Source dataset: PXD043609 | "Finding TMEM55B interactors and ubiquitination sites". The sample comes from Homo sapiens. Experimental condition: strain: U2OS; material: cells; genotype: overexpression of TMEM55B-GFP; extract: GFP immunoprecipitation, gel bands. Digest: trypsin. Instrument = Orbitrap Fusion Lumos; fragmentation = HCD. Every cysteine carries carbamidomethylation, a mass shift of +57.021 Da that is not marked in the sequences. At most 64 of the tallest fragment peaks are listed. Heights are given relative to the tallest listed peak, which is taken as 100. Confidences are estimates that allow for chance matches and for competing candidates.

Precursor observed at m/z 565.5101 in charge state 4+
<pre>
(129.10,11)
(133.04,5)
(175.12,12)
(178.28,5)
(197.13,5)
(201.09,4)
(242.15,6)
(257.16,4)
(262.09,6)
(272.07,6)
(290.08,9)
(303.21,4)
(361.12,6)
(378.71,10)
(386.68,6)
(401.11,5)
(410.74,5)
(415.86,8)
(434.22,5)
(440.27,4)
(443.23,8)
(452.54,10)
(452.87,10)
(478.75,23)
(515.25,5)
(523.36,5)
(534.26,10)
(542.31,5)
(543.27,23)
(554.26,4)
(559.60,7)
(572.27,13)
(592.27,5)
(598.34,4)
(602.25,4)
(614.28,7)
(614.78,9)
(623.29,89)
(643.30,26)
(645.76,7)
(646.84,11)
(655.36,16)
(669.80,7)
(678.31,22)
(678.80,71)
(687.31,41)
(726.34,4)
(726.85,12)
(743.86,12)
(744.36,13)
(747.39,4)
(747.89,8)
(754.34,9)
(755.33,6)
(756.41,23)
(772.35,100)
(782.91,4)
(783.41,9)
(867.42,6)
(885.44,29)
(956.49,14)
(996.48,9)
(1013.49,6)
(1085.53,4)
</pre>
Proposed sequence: KQEEGAEIQCEAETGGTHKR with an M+1 precursor (prob. 0.35); or another sequence or form (prob. 0.65)
Observed mass: 2258.011 Da (M+1 peak)
Fragment matches: y1 175.12, y2 303.21, y3 440.27, y5 598.34, y6 655.36, y7 756.41, y7++ 378.71, y8++ 443.23, y9 956.49, y9++ 478.75, y10 1085.53, y10++ 543.27, y11++ 623.29, y11+++ 415.86, y13++ 743.86, b2 257.16, b4 515.25, b5 572.27, b6 643.30, b7 772.35, b7++ 386.68, b8 885.44, b9 1013.49, y8-H2O++ 434.22, y10-H2O++ 534.26, y11-H2O++ 614.28, y11-NH3++ 614.78, b5-H2O 554.26, b7-H2O 754.34, b8-H2O 867.42, internal-AE 201.09, internal-IQ 242.15, internal-CE-CO 262.09, internal-CE-H2O 272.07, internal-CE 290.08, internal-CEA 361.12, immonium C(cam) 133.04, y13++ isotope 744.36